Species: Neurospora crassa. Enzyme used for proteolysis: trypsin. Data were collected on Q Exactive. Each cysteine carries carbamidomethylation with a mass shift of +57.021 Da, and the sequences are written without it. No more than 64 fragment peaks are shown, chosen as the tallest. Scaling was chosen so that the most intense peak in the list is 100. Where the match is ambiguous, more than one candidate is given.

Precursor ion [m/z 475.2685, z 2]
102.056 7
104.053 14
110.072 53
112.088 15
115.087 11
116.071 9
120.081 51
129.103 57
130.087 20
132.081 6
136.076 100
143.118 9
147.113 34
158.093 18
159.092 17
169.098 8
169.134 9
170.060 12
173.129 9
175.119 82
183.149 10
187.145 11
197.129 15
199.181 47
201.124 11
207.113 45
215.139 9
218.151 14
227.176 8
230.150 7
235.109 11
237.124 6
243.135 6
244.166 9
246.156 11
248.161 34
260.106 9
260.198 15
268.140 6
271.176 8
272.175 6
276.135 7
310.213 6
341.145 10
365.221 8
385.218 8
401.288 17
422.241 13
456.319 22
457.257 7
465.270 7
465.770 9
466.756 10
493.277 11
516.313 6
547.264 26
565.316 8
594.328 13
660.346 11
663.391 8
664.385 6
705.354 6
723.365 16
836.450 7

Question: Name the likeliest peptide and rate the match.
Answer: ILETAGFAK, probability 0.99

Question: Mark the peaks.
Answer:
y1: 147.113
y2: 218.151
y3: 365.221
y4: 422.241
y5: 493.277
y6: 594.328
y7: 723.365
y8: 836.450
b2: 227.176
b4: 457.257
y1-H2O: 129.103
y1-NH3: 130.087
y2-NH3: 201.124
y7-H2O: 705.354
a2: 199.181
precursor-NH3++: 466.756
internal-AGF: 276.135
Imm-E: 102.056
Imm-F: 120.081